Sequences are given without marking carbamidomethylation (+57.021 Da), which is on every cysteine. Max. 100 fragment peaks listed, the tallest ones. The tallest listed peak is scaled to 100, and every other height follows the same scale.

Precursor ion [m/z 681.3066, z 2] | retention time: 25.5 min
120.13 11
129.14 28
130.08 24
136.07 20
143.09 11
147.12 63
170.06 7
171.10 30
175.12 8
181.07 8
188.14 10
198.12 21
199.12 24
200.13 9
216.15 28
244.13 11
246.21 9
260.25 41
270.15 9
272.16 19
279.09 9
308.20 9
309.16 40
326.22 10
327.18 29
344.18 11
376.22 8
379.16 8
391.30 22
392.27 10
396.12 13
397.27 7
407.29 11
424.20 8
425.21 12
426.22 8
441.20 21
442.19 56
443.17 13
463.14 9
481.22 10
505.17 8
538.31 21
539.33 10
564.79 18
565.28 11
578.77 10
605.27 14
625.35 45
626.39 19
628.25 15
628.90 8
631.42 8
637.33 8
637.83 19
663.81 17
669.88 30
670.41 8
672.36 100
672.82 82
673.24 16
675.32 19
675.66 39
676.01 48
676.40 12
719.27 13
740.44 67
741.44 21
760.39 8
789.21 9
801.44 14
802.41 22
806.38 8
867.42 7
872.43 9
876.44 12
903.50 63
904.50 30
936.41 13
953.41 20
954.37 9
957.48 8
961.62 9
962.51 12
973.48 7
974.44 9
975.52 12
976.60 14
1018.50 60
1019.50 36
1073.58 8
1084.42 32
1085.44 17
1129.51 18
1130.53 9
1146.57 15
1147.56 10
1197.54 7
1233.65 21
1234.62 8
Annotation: 147.12: y1 | 260.25: y2 | 391.30: y3 | 538.31: y4 | 625.35: y5 | 740.44: y6 | 903.50: y7 | 1018.50: y8 | 1146.57: y9 | 1233.65: y10 | 216.15: b2 | 344.18: b3 | 129.14: y1-H2O | 1129.51: y9-NH3 | 198.12: b2-H2O | 199.12: b2-NH3 | 326.22: b3-H2O | 327.18: b3-NH3 | 441.20: b4-H2O | 442.19: b4-NH3 | 605.27: b5-NH3 | 719.27: b6-H2O | 806.38: b7-H2O | 953.41: b8-H2O | 1084.42: b9-H2O | 1197.54: b10-H2O | 188.14: a2 | 672.36: precursor-H2O^2+ | 120.13: imm(F) | 136.07: imm(Y) | 443.17: b4-NH3 M+1 | 539.33: y4 M+1 | 626.39: y5 M+1 | 741.44: y6 M+1 | 904.50: y7 M+1 | 1019.50: y8 M+1 | 1130.53: y9-NH3 M+1 | 1147.56: y9 M+1 | 1234.62: y10 M+1
Top hit: QSQDYDSFMIK [near certain]
Modified residues: none
Elemental formula: C59H88N14O21S
Monoisotopic mass: 1360.5969 Da
Mass error: +1.3 ppm
Share of listed intensity explained: 54%
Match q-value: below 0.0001
Source protein: Peptidase S8 and S53 subtilisin kexin sedolisin (Nmar_1545, A9A4Y7)
Protein positions: 668-678
Taxon: Nitrosopumilus maritimus
Observed mass: 1360.599 Da

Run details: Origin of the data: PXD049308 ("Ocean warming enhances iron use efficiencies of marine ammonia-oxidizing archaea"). Species sampled: Nitrosopumilus maritimus SCM1. Protease: trypsin. Instrument = Orbitrap Fusion. The fragment scans are low resolution (about ±0.5 m/z).